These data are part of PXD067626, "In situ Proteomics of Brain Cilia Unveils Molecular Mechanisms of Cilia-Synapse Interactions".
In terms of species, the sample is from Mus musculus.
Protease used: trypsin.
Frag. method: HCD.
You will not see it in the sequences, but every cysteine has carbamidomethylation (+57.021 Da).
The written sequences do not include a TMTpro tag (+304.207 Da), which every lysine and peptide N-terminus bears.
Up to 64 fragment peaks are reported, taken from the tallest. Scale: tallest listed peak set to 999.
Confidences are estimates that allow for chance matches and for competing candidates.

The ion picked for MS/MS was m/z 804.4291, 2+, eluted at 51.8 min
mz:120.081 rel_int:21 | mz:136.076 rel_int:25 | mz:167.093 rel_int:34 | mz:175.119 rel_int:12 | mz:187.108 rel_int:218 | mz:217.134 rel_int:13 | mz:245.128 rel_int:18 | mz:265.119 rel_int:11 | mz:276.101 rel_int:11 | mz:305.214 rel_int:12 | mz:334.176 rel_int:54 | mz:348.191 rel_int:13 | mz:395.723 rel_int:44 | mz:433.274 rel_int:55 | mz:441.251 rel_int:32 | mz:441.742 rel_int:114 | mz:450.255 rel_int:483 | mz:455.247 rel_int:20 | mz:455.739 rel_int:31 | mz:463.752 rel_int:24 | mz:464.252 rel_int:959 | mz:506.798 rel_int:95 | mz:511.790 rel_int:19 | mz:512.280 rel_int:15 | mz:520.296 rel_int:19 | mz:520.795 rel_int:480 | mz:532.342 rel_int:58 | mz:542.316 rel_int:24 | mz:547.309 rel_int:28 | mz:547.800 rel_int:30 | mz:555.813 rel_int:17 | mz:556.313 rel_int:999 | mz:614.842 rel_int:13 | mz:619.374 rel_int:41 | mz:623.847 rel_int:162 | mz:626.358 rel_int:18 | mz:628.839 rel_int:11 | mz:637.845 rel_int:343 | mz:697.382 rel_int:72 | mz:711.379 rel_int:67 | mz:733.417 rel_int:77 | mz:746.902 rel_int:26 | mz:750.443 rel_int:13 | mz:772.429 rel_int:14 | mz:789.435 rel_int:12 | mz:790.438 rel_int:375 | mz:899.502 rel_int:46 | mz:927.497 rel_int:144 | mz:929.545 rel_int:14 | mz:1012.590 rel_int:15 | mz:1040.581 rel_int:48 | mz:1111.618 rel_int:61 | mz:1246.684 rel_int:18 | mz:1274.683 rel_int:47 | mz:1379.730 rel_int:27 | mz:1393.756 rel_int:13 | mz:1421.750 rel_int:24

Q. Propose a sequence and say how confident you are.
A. QVSNGHIAYFPA (near certain)

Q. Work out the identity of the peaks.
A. imm. F = 120.081 | imm. Y = 136.076 | y(2) = 187.108 | internal-FP-CO = 217.134 | internal-FP = 245.128 | cleaved tag = 305.214 | y(3) = 334.176 | internal-IAY = 348.191 | b(1) = 433.274 | b(6)-H2O++ = 455.247 | b(6)-NH3++ = 455.739 | b(6)++ = 464.252 | b(7)-H2O++ = 511.790 | b(7)-NH3++ = 512.280 | b(7)++ = 520.795 | b(2) = 532.342 | b(8)-H2O++ = 547.309 | b(8)-NH3++ = 547.800 | b(8)++ = 556.313 | b(3) = 619.374 | b(9)-H2O++ = 628.839 | b(9)++ = 637.845 | b(10)++ = 711.379 | b(4) = 733.417 | b(5)-H2O = 772.429 | b(5) = 790.438 | a(6) = 899.502 | b(6) = 927.497 | a(7) = 1012.590 | b(7) = 1040.581 | b(8) = 1111.618 | a(9) = 1246.684 | b(9) = 1274.683 | a(10) = 1393.756 | b(10) = 1421.750

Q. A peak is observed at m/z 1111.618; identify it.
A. What appears at m/z 1111.618 is b(8), namely the first 8 residues (QVSNGHIA), charge 1+.

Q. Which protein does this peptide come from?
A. Nck-associated protein 1 (Nckap1, P28660), residues 799 to 810.

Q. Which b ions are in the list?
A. b1, b2, b3, b4, b5, b6, b7, b8, b9 and b10.

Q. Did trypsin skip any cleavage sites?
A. It has none.